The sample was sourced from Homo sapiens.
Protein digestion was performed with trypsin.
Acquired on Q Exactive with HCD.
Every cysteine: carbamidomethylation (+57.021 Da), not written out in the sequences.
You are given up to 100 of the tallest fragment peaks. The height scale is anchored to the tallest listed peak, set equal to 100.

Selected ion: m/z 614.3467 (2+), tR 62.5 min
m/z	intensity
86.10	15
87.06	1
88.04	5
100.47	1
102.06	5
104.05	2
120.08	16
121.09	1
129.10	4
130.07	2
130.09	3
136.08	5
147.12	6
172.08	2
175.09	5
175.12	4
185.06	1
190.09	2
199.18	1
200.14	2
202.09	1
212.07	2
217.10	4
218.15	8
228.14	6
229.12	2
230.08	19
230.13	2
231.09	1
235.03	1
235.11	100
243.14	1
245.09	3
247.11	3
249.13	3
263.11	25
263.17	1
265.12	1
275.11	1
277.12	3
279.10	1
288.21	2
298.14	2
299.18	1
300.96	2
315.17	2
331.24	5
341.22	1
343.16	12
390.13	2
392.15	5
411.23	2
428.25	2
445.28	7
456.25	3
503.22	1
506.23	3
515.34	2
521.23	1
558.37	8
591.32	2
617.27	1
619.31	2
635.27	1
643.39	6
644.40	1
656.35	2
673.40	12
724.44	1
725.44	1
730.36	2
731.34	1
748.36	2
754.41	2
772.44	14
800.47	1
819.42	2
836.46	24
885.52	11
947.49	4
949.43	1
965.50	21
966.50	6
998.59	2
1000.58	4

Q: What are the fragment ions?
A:
175.12: y1 +R
288.21: y2 +I
515.34: y4 +NL
643.39: y5 +Q
772.44: y6 +E
885.52: y7 +L
998.59: y8 +L
230.08: b2 +DN
343.16: b3 +L
456.25: b4 +L
212.07: b2-18
88.04: a1
202.09: a2
315.17: a3
86.10: immonium L/I
87.06: immonium N
102.06: immonium E

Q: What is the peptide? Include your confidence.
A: DNLLEQNLIR
Probability: 0.99

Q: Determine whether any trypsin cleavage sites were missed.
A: None present.